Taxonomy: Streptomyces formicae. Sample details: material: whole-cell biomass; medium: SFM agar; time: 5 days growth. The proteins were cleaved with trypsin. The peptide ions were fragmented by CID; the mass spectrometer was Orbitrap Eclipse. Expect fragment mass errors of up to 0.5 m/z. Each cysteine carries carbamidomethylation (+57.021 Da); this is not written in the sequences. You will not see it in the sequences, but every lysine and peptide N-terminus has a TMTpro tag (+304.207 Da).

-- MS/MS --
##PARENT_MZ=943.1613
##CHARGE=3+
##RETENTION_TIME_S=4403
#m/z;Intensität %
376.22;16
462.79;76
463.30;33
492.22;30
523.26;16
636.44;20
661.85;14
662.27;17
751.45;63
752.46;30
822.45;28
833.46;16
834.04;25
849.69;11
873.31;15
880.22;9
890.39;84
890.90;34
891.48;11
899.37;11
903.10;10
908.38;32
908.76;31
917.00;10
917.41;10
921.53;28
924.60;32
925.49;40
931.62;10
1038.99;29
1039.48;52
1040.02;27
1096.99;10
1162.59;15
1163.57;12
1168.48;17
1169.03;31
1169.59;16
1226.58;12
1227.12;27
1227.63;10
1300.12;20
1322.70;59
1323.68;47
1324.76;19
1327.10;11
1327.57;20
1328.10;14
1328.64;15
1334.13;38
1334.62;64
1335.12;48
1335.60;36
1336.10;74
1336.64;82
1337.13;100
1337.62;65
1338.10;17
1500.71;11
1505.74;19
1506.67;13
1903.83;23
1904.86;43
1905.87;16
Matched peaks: 492.22 (y4) | 924.60 (y5) | 462.79 (y5^2) | 1039.48 (y6) | 1322.70 (y8) | 661.85 (y8^2) | 833.46 (y11^2) | 1038.99 (y15^2) | 1096.99 (y16^2) | 1226.58 (y18^2) | 376.22 (b1) | 523.26 (b2) | 636.44 (b3) | 751.45 (b4) | 822.45 (b5) | 1162.59 (b8) | 1505.74 (b11) | 1903.83 (b14) | 1169.03 (b15^2) | 1327.57 (b18^2) | 752.46 (b4 isotope) | 1163.57 (b8 isotope) | 1323.68 (y8 isotope) | 1506.67 (b11 isotope)
Top hit: AFIDANPESQQPWDKPGYR
Assignment confidence: secure
Modified residues: only the fixed ones | Formula: C116[13C]14H193N29[15N]4O37 | Precursor mass error: +1.2 ppm | Intensity explained: 36% | Bonds covered: 11 of 18 | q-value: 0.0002 | From protein: Enoyl-CoA hydratase [isoleucine degradation] (KY5_7098, A0A291QKS7) | Order not fixed by the main ion series: N6-E8, S9-Q11, P12-W13, P16-Y18